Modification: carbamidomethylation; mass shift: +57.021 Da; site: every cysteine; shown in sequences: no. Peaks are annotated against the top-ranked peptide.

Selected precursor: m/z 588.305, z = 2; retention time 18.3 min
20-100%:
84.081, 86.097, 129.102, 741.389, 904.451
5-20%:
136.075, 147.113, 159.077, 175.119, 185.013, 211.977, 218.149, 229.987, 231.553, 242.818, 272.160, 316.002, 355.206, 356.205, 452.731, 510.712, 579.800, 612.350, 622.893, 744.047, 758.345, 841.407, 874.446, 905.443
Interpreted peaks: 84.081 -> imm(K-NH3) | 86.097 -> imm(L/I) | 129.102 -> y1-H2O+ | 136.075 -> imm(Y) | 147.113 -> y1+ | 159.077 -> b2+ | 218.149 -> y2+ | 272.160 -> b3+ | 355.206 -> y3+ | 452.731 -> y7++ | 579.800 -> parent-NH3++ | 612.350 -> y5+ | 741.389 -> y6+ | 904.451 -> y7+
Candidate sequences: {"TGIYEEKHAK": "99%"}
Formula: C52H82N14O17 | Cleavages seen: 7 of 9 | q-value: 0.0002 | Source protein: Calnexin (CANX, P27824) | Residues: 211-220 | Organism: Homo sapiens | Neutral mass: 1174.595 Da | Stretches of unproven order: T1-G2, E6-K7

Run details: The study's record names Homo sapiens and Mus musculus. The peptides come from proteins digested with trypsin. Spectrometer: Q Exactive.